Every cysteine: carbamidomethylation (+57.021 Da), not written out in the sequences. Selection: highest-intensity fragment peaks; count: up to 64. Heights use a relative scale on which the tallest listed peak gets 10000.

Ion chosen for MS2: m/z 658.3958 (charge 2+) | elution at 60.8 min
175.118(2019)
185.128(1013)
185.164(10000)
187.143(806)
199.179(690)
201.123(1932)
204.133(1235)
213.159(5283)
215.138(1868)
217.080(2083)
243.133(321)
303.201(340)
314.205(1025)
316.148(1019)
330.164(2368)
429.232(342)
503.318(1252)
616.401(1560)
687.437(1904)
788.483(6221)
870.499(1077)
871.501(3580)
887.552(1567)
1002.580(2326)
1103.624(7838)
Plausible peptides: {"VLTDVTALSLVGK": "99%"}
Modified residues: none; Chemical formula: C59H106N14O19; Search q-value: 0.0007; Order taken from the database: V1-L2, S9-L10, G12-K13
Peak assignments:
185.164 → a2
1103.624 → y11
788.483 → y8
213.159 → b2
330.164 → internal LTD
1002.580 → y10
217.080 → internal TD
201.123 → internal VT
687.437 → y7
215.138 → internal LT
887.552 → y9
616.401 → y6
503.318 → y5
204.133 → y2
314.205 → b3
316.148 → internal TDV
185.128 → internal AL
187.143 → internal LT-28
429.232 → b4
303.201 → y3

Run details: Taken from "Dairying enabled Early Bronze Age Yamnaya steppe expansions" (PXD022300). The sample: organism: Homo sapiens; material: dental calculus (ancient). The peptides result from digestion with trypsin. The peptides were measured on Q Exactive HF.